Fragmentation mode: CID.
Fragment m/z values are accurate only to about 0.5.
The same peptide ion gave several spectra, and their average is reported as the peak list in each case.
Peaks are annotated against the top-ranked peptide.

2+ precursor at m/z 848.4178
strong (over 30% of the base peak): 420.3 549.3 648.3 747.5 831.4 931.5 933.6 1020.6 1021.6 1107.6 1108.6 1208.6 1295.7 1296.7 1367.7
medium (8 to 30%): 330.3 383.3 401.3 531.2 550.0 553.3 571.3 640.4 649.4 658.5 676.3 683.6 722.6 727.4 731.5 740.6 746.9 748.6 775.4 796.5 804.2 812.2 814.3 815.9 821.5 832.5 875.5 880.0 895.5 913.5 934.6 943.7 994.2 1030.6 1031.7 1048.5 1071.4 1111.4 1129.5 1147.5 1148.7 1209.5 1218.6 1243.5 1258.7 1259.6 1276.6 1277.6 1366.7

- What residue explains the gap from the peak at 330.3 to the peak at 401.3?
  Peak-to-peak difference 71.0; matches alanine (A), residue mass 71.0.

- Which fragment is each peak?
  420.3 is y4 | 549.3 is y5 +E | 648.3 is y6 +V | 747.5 is y7 +V | 933.6 is y9 +SV | 1020.6 is y10 +S | 1107.6 is y11 +S | 1208.6 is y12 +T | 1295.7 is y13 +S | 1366.7 is y14 +A | 740.6 is y15^2+ +L | 330.3 is b3 +TDL | 401.3 is b4 +A | 676.3 is b7 +STS | 1048.5 is b11 | 1147.5 is b12 +V | 1276.6 is b13 +E | 383.3 is b4-18 | 571.3 is b6-18 | 931.5 is b10-18 | 1030.6 is b11-18 | 1258.7 is b13-18 | 649.4 is y6 isotope | 748.6 is y7 isotope | 934.6 is y9 isotope | 1021.6 is y10 isotope | 1031.7 is b11-18 isotope | 1108.6 is y11 isotope | 1148.7 is b12 isotope | 1209.5 is y12 isotope | 1296.7 is y13 isotope

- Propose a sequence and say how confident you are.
  TDLASTSSSVVVESGEK
Probability correct: 99%

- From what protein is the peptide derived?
  ADP-ribosylation factor GTPase-activating protein glo3 (glo3, Q10367), residues 178 to 194.

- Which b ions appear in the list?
  b3, b4, b7, b11, b12 and b13.

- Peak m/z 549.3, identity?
  The ion y5 gives the peak at m/z 549.3; it corresponds to the last 5 residues (ESGEK), charge 1+.